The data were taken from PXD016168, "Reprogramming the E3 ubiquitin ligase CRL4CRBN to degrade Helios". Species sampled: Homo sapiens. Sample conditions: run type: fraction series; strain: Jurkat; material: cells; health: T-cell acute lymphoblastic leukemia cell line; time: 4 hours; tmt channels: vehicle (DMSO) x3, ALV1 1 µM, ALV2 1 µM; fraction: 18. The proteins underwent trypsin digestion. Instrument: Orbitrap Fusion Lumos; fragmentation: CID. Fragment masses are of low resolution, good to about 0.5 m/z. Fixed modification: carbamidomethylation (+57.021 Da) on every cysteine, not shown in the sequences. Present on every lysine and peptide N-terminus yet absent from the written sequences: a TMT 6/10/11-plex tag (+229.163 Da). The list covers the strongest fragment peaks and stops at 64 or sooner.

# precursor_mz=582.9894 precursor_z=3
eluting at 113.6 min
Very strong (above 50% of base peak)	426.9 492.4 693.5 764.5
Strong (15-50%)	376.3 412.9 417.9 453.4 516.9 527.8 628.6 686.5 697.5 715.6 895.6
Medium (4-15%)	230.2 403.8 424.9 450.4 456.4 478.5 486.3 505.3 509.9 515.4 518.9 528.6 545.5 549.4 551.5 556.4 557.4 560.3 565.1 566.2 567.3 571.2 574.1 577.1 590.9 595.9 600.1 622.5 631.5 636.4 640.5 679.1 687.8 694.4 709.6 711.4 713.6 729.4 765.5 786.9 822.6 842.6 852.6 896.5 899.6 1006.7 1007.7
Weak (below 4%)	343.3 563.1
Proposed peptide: TALLSHMAGSVQFR [99%]
Modified residues: only the fixed ones; Monoisotopic mass: 1745.9450 Da; Matched intensity: 63%; Cleavages seen: 10 of 13; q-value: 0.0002; Protein: Gamma-tubulin complex component 6 (TUBGCP6, Q96RT7); Protein positions: 1651-1664
Annotated peaks:
b6^2+	426.9
y3	450.4
b7^2+	492.4
b3	515.4
y9^2+	516.9
b8-H2O^2+	518.9
b8^2+	527.8
y4	549.4
b9^2+	556.4
y10^2+	560.3
p-H2O^3+	577.1
b10^2+	600.1
b4	628.6
y5	636.4
y6	693.5
y6 13C	694.4
b5-H2O	697.5
b12^2+	713.6
b5	715.6
y7	764.5
y7 13C	765.5
b6	852.6
y8	895.6
y8 13C	896.5